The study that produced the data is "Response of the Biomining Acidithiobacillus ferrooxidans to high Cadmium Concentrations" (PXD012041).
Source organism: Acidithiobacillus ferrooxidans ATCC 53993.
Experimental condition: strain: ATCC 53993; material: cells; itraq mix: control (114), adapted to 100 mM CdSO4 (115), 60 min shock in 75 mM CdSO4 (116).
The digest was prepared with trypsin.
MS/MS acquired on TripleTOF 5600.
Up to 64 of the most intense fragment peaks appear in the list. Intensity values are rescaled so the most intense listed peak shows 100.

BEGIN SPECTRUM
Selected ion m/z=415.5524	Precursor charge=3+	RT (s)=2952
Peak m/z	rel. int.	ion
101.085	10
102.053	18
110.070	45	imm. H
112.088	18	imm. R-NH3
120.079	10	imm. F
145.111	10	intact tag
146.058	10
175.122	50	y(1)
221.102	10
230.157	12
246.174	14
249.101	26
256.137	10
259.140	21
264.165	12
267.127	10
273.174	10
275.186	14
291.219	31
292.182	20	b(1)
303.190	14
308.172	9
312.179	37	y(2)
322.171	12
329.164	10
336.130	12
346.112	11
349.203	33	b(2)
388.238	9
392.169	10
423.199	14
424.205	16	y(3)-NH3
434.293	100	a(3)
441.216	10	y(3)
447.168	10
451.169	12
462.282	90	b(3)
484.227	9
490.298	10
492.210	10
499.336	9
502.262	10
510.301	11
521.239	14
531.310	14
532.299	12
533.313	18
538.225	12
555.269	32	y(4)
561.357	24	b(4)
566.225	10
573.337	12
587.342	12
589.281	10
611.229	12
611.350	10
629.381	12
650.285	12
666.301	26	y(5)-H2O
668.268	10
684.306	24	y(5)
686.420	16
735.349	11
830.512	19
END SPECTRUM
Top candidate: [iTRAQ4plex]-FGLVENEHR [0.99]
Monoisotopic mass: 1243.6431 Da; Precursor error: -6.2 ppm; Bond coverage: 8 of 8; Precursor neutral mass: 1243.635 Da; Residues the ladder does not order: none